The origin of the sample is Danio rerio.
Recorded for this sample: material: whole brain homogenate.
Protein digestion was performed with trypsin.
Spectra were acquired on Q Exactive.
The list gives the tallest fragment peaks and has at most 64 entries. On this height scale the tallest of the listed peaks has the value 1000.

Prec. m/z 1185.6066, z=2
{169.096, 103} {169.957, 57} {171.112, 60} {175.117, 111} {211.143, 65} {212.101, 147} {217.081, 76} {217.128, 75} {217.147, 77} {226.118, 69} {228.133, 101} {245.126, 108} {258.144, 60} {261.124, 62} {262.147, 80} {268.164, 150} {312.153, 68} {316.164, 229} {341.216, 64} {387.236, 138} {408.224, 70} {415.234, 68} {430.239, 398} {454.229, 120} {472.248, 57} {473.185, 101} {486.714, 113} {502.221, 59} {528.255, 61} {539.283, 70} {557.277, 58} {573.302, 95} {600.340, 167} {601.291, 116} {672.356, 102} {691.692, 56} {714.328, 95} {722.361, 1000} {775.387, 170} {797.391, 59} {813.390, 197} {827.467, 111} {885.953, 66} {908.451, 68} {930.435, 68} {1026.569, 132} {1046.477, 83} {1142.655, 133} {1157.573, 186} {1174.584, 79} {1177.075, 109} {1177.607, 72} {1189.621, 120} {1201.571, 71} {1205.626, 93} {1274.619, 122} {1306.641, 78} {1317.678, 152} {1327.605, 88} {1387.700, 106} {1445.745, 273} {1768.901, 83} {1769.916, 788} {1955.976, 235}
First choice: FPAVGEPNIQQYAQNLGLPASR (strong)
Formula: C106H164N30O32 | Monoisotopic mass: 2369.2128 Da | Share of listed intensity explained: 47% | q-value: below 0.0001 | Measured neutral mass: 2369.199 Da | Order taken from the database: F1-P2, P7-I9, A13-Q14, N15-L16, G17-L18, P19-A20
Matched peaks: 175.117 y1, 217.128 a2, 228.133 internal AVG, 245.126 b2, 262.147 y2, 268.164 internal PAV, 316.164 b3, 387.236 a4, 415.234 b4, 430.239 y4, 454.229 internal EPNI, 472.248 b5, 600.340 y6, 601.291 b6, 827.467 y8, 908.451 b9-NH3, 1026.569 y10, 1177.075 prec-NH3^2, 1189.621 y11, 1317.678 y12, 1327.605 b12-NH3, 1445.745 y13, 1769.916 y16, 1955.976 y18